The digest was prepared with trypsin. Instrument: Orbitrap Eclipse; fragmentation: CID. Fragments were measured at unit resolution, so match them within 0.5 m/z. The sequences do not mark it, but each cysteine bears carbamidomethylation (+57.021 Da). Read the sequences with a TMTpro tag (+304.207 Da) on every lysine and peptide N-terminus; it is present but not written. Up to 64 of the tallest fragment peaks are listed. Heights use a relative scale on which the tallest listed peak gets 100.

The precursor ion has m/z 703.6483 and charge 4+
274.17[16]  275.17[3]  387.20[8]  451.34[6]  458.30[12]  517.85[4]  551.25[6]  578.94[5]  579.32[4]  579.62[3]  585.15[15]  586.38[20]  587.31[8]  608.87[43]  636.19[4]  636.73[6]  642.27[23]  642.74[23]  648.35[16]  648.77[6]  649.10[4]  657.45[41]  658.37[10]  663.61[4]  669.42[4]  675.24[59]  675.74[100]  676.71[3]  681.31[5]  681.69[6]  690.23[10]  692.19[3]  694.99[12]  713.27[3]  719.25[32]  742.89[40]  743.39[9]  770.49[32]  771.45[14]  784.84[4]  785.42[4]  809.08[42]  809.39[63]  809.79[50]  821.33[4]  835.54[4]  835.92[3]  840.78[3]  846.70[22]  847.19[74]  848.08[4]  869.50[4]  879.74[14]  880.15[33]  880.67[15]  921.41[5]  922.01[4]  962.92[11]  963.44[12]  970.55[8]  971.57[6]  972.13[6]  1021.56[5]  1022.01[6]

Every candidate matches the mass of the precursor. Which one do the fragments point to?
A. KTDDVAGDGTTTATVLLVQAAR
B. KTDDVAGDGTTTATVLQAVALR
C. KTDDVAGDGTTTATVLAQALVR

C fits best. Matching b and y ions: 10 for A, 11 for B and 13 for C.

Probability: 99%
Fragment matches:
274.17: y2
387.20: y3
458.30: y4
586.38: y5
587.31: y5 isotope
648.35: b7 2+
657.45: y6
658.37: y6 isotope
770.49: y7
771.45: y7 isotope
835.54: b11 2+
869.50: y8
962.92: b14-H2O 2+
970.55: y9
971.57: y9 isotope
972.13: b14 2+
1021.56: b15 2+